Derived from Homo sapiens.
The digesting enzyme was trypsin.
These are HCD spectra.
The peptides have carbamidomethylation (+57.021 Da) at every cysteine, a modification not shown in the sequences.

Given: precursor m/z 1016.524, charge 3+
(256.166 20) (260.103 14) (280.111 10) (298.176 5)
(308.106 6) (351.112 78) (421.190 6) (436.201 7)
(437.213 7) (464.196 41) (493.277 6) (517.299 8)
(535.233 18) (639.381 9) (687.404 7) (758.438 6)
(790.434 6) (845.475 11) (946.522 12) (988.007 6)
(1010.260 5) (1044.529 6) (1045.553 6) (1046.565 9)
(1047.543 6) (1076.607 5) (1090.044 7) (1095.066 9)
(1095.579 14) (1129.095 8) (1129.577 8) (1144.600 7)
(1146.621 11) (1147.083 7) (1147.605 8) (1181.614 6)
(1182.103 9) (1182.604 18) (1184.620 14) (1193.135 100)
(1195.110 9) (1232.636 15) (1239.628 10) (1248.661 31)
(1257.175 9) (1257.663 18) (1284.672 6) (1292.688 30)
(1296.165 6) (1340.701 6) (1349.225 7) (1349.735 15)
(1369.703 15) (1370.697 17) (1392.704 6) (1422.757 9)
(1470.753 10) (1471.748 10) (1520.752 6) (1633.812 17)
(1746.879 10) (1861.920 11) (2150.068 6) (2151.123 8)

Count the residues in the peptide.
Residue count: 25.

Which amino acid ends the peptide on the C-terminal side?
Lysine (K)

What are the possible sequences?
[+43.0058]-CFLAQPVTLLDIYTHWQQTSELGRK 99%

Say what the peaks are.
298.176 [internal-PVT], 351.112 [b2], 436.201 [a3], 464.196 [b3], 535.233 [b4], 790.434 [y7], 988.007 [y16++], 1044.529 [y17++], 1046.565 [y9], 1095.066 [y18++], 1129.577 [b18++], 1144.600 [y19++], 1184.620 [y20-NH3++], 1193.135 [y20++], 1232.636 [y10], 1248.661 [y21-NH3++], 1257.175 [y21++], 1292.688 [y22++], 1340.701 [y23-NH3++], 1349.225 [y23++], 1349.735 [y23++ isotope], 1369.703 [y11], 1370.697 [y11 isotope], 1422.757 [y24++], 1470.753 [y12], 1471.748 [y12 isotope], 1633.812 [y13], 1746.879 [y14], 1861.920 [y15]

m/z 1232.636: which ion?
The ion y10 accounts for m/z 1232.636: the last 10 residues (WQQTSELGRK), charge 1+.

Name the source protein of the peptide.
Treacle protein (TCOF1, Q13428), residues 38 to 62.

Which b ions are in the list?
b2, b3, b4 and b18.